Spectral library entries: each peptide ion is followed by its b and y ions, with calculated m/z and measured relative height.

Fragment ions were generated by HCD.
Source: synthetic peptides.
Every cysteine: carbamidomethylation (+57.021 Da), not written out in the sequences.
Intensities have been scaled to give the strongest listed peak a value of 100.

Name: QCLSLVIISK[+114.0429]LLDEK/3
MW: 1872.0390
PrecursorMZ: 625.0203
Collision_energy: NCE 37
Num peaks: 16
147.113 20 y_1
276.155 31 y_2
289.096 11 b_2
391.182 31 y_3
402.181 9 b_3
473.764 6 y_7 2+
489.213 10 b_4
504.266 41 y_4
602.297 15 b_5
617.350 39 y_5
701.365 20 b_6
814.449 9 b_7
859.488 24 y_6
946.520 100 y_7
1059.604 70 y_8
1172.688 24 y_9

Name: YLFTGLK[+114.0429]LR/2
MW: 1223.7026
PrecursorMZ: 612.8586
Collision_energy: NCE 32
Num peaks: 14
175.119 5 y_1
277.155 37 b_2
288.203 6 y_2
350.727 1 y_5 2+
401.251 5 y_6 2+
424.223 3 b_3
474.785 6 y_7 2+
525.271 1 b_4
530.341 12 y_3
643.425 8 y_4
700.446 52 y_5
801.494 62 y_6
948.562 100 y_7
1061.647 8 y_8

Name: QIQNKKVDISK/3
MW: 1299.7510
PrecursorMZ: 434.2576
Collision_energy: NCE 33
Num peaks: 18
147.113 72 y_1
234.145 100 y_2
242.150 12 b_2
345.213 7 y_6 2+
347.229 55 y_3
409.261 12 y_7 2+
462.256 57 y_4
466.282 19 y_8 2+
477.772 3 b_8 2+
484.251 1 b_4
530.311 16 y_9 2+
561.324 64 y_5
577.830 10 b_10 2+
586.854 12 y_10 2+
612.346 6 b_5
689.419 32 y_6
817.514 6 y_7
931.557 3 y_8

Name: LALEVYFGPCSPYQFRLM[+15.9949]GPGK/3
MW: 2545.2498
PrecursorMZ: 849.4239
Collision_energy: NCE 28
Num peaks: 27
147.113 3 y_1
185.128 25 b_2
298.213 14 b_3
301.187 6 y_3
358.208 9 y_4
427.255 22 b_4
505.244 4 y_5
526.324 8 b_5
655.340 5 y_11 2+
689.387 5 b_6
698.856 6 y_12 2+
774.429 4 y_7
778.871 3 y_13 2+
827.397 50 y_14 2+
855.908 100 y_15 2+
929.442 73 y_16 2+
1010.974 94 y_17 2+
1049.556 3 y_9
1060.508 38 y_18 2+
1125.030 23 y_19 2+
1150.560 2 b_10
1181.572 11 y_20 2+
1212.619 2 y_10
1217.090 3 y_21 2+
1309.672 16 y_11
1396.704 7 y_12
1556.735 3 y_13